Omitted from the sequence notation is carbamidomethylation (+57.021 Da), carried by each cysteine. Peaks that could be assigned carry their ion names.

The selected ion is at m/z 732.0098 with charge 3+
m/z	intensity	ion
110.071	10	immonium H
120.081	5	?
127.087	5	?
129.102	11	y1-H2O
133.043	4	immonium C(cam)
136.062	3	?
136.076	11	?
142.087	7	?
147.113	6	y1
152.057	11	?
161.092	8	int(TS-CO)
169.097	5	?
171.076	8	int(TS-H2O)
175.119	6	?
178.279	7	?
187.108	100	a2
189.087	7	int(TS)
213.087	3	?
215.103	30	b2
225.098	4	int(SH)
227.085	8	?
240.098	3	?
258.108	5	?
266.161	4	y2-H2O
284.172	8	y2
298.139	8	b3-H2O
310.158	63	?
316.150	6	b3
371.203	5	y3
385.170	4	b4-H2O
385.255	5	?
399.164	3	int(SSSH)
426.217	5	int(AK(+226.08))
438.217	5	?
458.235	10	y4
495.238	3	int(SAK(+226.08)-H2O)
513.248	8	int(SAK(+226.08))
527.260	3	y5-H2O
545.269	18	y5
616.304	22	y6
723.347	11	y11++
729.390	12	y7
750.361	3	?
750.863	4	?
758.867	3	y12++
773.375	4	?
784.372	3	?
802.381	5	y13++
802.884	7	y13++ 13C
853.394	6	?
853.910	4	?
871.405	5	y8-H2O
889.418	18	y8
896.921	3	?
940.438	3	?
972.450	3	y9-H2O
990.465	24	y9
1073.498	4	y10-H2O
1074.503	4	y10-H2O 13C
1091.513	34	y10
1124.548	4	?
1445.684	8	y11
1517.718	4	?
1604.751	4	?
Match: DVTSSTSAK(+226.08)TTCLASSSHK, probability 90%
Modifications: biotinylation on K9 | Calculated mass: 2193.0042 Da | Mass error: +1.5 ppm | Matched intensity: 69% | Bonds covered: 15 of 18 | Stretches of unproven order: D1-V2, S4-T6

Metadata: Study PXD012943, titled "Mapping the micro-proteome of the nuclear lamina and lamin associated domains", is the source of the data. Sample: Mus musculus. Nuclei isolated, lysed in urea, trypsin digested, biotinylated peptides enriched with anti-biotin antibody (BioSITe), C18 desalted; nanoLC-MS/MS on Orbitrap Fusion Lumos, 95 min gradient, HCD. Proteins were digested with trypsin. Fragmentation mode: HCD.